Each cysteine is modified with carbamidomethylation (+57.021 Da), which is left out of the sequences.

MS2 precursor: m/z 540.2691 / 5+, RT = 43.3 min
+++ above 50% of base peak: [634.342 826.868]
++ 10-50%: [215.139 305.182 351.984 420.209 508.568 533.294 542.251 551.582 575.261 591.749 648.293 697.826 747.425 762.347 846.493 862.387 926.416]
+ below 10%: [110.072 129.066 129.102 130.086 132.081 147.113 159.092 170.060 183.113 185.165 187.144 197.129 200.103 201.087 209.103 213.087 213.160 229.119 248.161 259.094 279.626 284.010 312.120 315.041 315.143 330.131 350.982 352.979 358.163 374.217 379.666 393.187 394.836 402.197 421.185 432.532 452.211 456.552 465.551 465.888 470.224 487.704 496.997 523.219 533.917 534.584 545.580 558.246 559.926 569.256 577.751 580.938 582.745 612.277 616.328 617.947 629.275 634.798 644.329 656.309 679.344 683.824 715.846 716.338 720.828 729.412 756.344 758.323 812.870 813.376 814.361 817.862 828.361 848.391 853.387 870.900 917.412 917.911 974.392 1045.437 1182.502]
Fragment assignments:
y1 +K 147.113
y2 +T 248.161
y3 +G 305.182
y4 +D 420.209
y5 +L 533.294
y6 +T 634.342
y7 +I 747.425
y7²⁺ 374.217
y8 +V 846.493
b2 +PD 213.087
b4 +AH 421.185
b5 +H 558.246
b5²⁺ 279.626
b6 +A 629.275
b6²⁺ 315.143
b7 +E 758.323
b7²⁺ 379.666
b9 +SE 974.392
b9²⁺ 487.704
b10 +A 1045.437
b10²⁺ 523.219
b11 +H 1182.502
b11²⁺ 591.749
b11³⁺ 394.836
b12²⁺ +L 648.293
b12³⁺ 432.532
b13²⁺ +V 697.826
b13³⁺ 465.551
b14²⁺ +E 762.347
b14³⁺ 508.568
b15²⁺ +E 826.868
b15³⁺ 551.582
b16²⁺ +A 862.387
b16³⁺ 575.261
b17²⁺ +Q 926.416
b17³⁺ 617.947
y1-H2O 129.102
y1-NH3 130.086
y4-H2O 402.197
y6-H2O 616.328
y7-H2O 729.412
b11-H2O²⁺ 582.745
b15-H2O²⁺ 817.862
b16-H2O²⁺ 853.387
b17-H2O²⁺ 917.412
b17-NH3²⁺ 917.911
a4 393.187
int(LV-CO) 185.165
int(IT-CO) 187.144
int(IT-H2O) 197.129
int(AQ) 200.103
int(AE) 201.087
int(AH) 209.103
int(LV) 213.160
int(IT) 215.139
int(VE) 229.119
int(EE) 259.094
int(EEA-H2O) 312.120
int(EEA) 330.131
int(VEE) 358.163
imm(H) 110.072
b13³⁺ iso1 465.888
Matches: {"PDAHHAESEAHLVEEAQVITLDGTK": "99%"}
Formula: C115H181N33O42
Monoisotopic mass: 2696.3042 Da
Intensity explained: 83%
Bonds covered: 21 of 24
Protein match: GA-binding protein alpha chain (GABPA, Q06546)
Location: 126-150
Neutral mass: 2696.309 Da
Residues the ladder does not order: P1-D2, A3-H4, S8-E9

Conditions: This one is from Homo sapiens. MS2 fragmentation method: HCD.